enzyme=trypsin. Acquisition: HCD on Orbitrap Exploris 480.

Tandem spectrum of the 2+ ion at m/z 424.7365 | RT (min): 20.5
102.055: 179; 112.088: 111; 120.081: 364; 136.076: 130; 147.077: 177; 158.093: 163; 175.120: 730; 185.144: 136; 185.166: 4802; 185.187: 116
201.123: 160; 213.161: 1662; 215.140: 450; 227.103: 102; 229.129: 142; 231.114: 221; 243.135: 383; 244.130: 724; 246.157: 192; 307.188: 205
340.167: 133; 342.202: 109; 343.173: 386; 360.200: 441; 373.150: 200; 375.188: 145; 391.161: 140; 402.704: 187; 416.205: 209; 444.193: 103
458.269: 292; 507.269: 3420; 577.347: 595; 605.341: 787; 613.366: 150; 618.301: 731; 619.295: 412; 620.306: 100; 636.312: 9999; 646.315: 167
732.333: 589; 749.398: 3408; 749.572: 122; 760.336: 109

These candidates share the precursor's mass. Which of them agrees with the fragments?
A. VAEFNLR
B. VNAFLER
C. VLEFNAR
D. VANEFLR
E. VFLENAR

C - VLEFNAR. How many b and y ions match? 2 for A, 2 for B, 8 for C, 2 for D and 4 for E.

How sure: 0.99
Fragment assignments:
- immonium E, 102.055
- immonium R-NH3, 112.088
- immonium F, 120.081
- y1-NH3+, 158.093
- y1+, 175.120
- a2+, 185.166
- b2+, 213.161
- internal-LE-CO, 215.140
- y2-NH3+, 229.129
- internal-LE, 243.135
- y2+, 246.157
- b3+, 342.202
- y3-NH3+, 343.173
- y3+, 360.200
- internal-EFN-H2O, 373.150
- internal-EFN, 391.161
- y4+, 507.269
- y5-H2O+, 618.301
- y5+, 636.312
- y6+, 749.398